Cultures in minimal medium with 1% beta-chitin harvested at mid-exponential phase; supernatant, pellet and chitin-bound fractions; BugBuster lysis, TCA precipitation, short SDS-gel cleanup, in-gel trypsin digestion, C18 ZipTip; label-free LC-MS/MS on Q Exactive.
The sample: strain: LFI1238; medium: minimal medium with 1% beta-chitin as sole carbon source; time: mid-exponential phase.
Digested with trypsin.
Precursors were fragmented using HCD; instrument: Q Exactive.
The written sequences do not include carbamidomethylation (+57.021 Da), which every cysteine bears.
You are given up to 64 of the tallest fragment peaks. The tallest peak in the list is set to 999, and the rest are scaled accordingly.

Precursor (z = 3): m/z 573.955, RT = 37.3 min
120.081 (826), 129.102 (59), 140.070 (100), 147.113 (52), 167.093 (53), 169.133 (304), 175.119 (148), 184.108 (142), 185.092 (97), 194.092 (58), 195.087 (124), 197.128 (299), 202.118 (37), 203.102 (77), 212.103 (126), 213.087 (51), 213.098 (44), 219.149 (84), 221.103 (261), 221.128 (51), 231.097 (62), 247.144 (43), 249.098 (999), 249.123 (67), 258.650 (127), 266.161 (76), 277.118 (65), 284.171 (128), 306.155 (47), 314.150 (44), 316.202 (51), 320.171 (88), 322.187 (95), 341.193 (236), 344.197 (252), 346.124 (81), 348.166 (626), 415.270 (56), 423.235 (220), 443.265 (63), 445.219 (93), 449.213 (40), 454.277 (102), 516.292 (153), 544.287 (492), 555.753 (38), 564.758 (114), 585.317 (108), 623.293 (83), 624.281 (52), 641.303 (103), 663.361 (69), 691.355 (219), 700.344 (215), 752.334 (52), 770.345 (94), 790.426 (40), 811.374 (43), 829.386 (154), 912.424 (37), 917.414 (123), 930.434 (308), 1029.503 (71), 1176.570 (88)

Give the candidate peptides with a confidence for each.
(-17.03)-QHVPVFVTEDMIGHK (high)

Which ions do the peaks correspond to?
Imm-F 120.081
y1-H2O 129.102
y1 147.113
GH-CO internal 167.093
VP-CO internal 169.133
GH internal 195.087
VP internal 197.128
TE-CO internal 203.102
TE-H2O internal 213.087
VF-CO internal 219.149
a2 221.103
TE internal 231.097
VF internal 247.144
b2 249.098
y2-H2O 266.161
y2 284.171
a3 320.171
y3 341.193
PVF internal 344.197
TED internal 346.124
b3 348.166
VPVF internal 443.265
b4 445.219
y4 454.277
a5 516.292
b5 544.287
y5 585.317
a6 663.361
b6 691.355
y6 700.344
b7 790.426
y7-H2O 811.374
y7 829.386
y8-H2O 912.424
y8 930.434
y9 1029.503
y10 1176.570

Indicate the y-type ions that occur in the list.
y1, y2, y3, y4, y5, y6, y7, y8, y9 and y10.

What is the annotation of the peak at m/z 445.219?
m/z 445.219 = b4; the first 4 residues (QHVP), charge 1+.